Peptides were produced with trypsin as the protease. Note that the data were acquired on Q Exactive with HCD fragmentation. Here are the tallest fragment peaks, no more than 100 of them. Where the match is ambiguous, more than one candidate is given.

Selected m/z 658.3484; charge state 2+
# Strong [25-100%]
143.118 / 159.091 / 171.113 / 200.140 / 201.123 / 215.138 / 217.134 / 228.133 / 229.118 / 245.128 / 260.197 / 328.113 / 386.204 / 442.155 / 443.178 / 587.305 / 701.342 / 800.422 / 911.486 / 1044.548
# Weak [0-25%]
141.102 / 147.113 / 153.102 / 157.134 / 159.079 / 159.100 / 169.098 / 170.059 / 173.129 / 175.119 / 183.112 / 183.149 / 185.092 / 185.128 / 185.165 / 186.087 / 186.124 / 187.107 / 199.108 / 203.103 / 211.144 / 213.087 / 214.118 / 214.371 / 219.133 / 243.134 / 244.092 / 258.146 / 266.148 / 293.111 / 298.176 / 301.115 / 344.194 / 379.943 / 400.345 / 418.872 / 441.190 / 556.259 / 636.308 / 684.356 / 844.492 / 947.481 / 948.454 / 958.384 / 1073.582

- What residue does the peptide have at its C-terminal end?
  Lysine (K).

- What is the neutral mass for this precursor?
  1314.682 Da; that is (m/z − 1.00728) times 2.

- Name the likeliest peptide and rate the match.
  GITPFVNPDDLK, 99%

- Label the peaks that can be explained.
  587.31 (y5) | 143.12 (a2) | 328.11 (int(PDD)) | 171.11 (b2) | 800.42 (y7) | 701.34 (y6) | 260.20 (y2) | 442.16 (int(NPDD)) | 1044.55 (y9) | 147.11 (y1) | 947.48 (y8) | 344.19 (int(PFV)) | 153.10 (b2-H2O)

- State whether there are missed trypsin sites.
  No site was missed.